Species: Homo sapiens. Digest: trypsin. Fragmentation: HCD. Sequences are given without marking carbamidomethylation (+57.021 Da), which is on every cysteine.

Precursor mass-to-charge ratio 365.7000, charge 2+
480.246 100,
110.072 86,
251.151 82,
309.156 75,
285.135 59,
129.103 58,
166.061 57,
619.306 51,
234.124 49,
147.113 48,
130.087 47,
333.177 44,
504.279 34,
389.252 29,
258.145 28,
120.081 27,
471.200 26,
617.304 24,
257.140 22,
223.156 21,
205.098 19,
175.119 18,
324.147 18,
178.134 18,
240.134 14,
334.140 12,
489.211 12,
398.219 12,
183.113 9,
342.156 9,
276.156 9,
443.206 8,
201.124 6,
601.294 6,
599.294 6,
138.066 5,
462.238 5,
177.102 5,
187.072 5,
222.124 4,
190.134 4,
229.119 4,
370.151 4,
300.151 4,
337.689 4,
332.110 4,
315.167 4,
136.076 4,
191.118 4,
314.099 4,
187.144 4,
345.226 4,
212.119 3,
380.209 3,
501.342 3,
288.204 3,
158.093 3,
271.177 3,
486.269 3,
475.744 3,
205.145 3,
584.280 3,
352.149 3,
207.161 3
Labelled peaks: y1+ +K = 147.11; y2+ +E = 276.16; y3+ +G = 333.18; y4+ +F = 480.25; y5+ +H = 617.30; y5++ = 309.16; b2+ +IH = 251.15; b3+ +F = 398.22; b5+ +GE = 584.28; y1-H2O+ = 129.10; y1-NH3+ = 130.09; y2-H2O+ = 258.15; y3-H2O+ = 315.17; y4-H2O+ = 462.24; y5-H2O+ = 599.29; y5-H2O++ = 300.15; b3-H2O+ = 380.21; a2+ = 223.16; internal-FG-CO = 177.10; internal-GE = 187.07; internal-FG = 205.10; internal-HF-CO = 257.14; internal-HF = 285.14; internal-FGE = 334.14; internal-HFG = 342.16; internal-HFGE = 471.20; imm H = 110.07; imm F = 120.08
Shortlist:
1. IHFGEK: favoured
2. LHFGEK: outside chance